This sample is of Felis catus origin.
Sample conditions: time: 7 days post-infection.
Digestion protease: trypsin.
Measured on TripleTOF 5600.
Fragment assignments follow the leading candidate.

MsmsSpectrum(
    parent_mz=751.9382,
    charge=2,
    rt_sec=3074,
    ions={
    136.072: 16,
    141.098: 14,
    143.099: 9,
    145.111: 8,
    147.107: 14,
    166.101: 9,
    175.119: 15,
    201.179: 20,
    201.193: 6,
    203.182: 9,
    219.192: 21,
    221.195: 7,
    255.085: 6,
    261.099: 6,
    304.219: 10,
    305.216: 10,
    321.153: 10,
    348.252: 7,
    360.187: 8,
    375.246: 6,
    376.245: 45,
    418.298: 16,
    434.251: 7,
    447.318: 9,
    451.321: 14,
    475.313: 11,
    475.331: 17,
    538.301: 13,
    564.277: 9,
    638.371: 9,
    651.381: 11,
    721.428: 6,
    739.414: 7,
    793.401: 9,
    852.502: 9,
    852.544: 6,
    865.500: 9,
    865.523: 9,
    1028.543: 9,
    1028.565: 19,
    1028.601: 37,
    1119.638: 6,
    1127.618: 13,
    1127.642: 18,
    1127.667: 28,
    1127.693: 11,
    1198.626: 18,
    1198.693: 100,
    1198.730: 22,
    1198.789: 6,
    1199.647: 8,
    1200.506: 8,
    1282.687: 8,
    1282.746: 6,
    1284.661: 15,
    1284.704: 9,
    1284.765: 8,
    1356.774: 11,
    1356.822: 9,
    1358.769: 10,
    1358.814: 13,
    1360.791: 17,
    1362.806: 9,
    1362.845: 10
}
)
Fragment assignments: 175.119 = y1; 538.301 = y4; 651.381 = y5; 865.523 = y7; 1028.565 = y8; 1127.642 = y9; 376.245 = b1; 475.313 = b2; 638.371 = b3; 739.414 = b4; 852.502 = b5; 321.153 = y2-NH3; 721.428 = b4-H2O; 348.252 = a1; 447.318 = a2; 136.072 = imm. Y
Shortlist:
1. (+304.21)-AVYTLISLYR (90%)
Monoisotopic mass: 1501.8811 Da
Mass error: -12.8 ppm
Matched intensity: 25%
Bond coverage: 7 of 9
Protein match: Direct IAP-binding protein with low pI (DIABLO, A0ABI8AHJ3)
Taxon: Felis catus
Order not shown by the fragments: S7-Y9